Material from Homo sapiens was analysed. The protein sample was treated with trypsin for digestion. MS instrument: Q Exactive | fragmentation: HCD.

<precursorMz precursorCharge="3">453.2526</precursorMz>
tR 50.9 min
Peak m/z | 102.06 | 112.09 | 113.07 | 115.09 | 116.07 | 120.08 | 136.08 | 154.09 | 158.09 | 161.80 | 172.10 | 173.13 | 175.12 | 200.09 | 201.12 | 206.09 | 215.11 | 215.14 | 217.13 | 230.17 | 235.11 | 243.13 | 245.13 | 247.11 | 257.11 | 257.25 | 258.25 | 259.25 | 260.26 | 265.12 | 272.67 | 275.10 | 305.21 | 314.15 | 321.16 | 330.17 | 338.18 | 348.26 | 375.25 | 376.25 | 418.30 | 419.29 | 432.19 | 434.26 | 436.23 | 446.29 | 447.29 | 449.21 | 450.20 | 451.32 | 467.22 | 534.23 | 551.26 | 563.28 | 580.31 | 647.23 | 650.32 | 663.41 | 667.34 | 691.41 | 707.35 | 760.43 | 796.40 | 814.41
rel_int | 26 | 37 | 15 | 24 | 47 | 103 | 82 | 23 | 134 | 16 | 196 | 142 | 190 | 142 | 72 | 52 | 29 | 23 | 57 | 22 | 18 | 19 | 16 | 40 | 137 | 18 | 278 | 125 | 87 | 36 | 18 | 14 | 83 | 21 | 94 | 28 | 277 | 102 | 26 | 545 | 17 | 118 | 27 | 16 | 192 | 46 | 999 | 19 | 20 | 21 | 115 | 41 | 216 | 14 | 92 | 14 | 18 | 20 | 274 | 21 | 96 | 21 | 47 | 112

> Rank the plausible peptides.
(tmtpro)-AAPFSLEYR - firm, 99%

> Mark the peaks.
b2 = 447.29 | b1 = 376.25 | y2 = 338.18 | y5 = 667.34 | y1 = 175.12 | internal-SL-CO = 173.13 | y1-NH3 = 158.09 | a2 = 419.29 | y3 = 467.22 | y6 = 814.41 | imm F = 120.08 | a1 = 348.26 | y2-NH3 = 321.16 | y4 = 580.31 | intact tag = 305.21 | imm Y = 136.08 | internal-SL = 201.12 | internal-PF-CO = 217.13 | y6-H2O = 796.40 | imm R-NH3 = 112.09 | internal-SLE = 330.17 | imm E = 102.06 | internal-LE-CO = 215.14 | b5-H2O = 760.43 | b4 = 691.41 | a4 = 663.41 | y3-NH3 = 450.20 | internal-LE = 243.13 | y3-H2O = 449.21 | internal-FS = 235.11 | internal-PF = 245.13 | y4-NH3 = 563.28

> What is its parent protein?
Inorganic pyrophosphatase (PPA1, Q15181), residues 10 to 18.